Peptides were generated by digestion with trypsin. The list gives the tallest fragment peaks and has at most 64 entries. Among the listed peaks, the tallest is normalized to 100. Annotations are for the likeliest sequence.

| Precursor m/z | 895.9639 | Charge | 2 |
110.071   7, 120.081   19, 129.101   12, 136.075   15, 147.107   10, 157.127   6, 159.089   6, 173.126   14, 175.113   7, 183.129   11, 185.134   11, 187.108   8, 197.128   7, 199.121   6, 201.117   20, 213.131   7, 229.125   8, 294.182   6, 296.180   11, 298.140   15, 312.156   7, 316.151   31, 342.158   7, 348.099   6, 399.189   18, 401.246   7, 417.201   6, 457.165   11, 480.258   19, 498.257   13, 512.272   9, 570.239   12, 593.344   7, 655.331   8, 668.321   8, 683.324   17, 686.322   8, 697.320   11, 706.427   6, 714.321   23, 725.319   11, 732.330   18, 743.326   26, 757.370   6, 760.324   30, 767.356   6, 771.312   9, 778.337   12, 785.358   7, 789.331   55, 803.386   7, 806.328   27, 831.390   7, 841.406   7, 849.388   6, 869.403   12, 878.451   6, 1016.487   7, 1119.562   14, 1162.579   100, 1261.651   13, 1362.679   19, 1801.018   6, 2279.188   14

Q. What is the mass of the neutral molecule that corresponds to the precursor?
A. Applying (m/z − 1.00728) × 2 yields 1789.913 Da.

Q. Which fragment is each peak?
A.
  294.182 y(2)
  480.258 y(3)
  593.344 y(4)
  706.427 y(5)
  1162.579 y(9)
  1261.651 y(10)
  1362.679 y(11)
  316.151 b(3)
  129.101 y(1)-H2O
  298.140 b(3)-H2O
  512.272 b(5)-H2O
  173.126 a(2)
  312.156 internal VPD
  417.201 internal SDIT
  570.239 internal PDEDL
  683.324 internal PDEDLL
  120.081 F immonium
  159.089 W immonium

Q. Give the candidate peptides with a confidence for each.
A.
1) LSDITVPDEDLLWFK | 0.99

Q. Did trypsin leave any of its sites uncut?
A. No site was missed.